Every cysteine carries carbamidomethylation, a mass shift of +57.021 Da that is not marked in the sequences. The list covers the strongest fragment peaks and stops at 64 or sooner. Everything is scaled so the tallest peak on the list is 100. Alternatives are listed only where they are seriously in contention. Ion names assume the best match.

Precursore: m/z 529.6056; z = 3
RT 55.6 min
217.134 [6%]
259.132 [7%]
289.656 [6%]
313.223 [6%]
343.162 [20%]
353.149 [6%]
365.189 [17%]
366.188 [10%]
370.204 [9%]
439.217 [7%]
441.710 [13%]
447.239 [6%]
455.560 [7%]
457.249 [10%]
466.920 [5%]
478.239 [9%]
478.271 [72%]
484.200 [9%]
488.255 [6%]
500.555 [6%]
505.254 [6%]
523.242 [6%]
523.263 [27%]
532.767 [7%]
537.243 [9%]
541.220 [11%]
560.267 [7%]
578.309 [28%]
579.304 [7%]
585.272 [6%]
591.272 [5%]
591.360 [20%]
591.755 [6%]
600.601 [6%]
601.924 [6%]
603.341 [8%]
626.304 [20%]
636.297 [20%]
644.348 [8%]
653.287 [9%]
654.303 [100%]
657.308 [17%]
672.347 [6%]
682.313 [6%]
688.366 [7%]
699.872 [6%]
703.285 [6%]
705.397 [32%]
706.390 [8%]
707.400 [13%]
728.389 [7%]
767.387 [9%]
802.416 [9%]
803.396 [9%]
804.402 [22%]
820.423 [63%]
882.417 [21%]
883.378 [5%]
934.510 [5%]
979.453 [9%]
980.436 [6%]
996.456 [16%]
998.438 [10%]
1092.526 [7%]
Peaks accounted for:
internal LDN: 343.162
y3+: 365.189
b9++: 441.710
y4+: 478.271
b6-H2O+: 505.254
b6+: 523.263
y5+: 591.360
b7-H2O+: 636.297
b7+: 654.303
y6-NH3+: 688.366
y6+: 705.397
b8+: 767.387
y7-H2O+: 802.416
y7-NH3+: 803.396
y7+: 820.423
b9+: 882.417
b10+: 996.456
b11-NH3+: 1092.526
Call: IGHTGGMLDNILMSK
Confidence: firm, 99%
Calculated monoisotopic mass: 1585.7956 Da
Error: -0.4 ppm
Matched intensity: 54%
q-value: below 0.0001
Observed mass: 1585.795 Da

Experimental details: This one is from Adineta vaga. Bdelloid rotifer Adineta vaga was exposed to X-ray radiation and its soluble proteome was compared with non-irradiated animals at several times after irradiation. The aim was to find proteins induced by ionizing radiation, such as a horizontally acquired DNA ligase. Sample details: material: whole animal soluble protein extract. Protease: trypsin. Instrument = timsTOF Pro.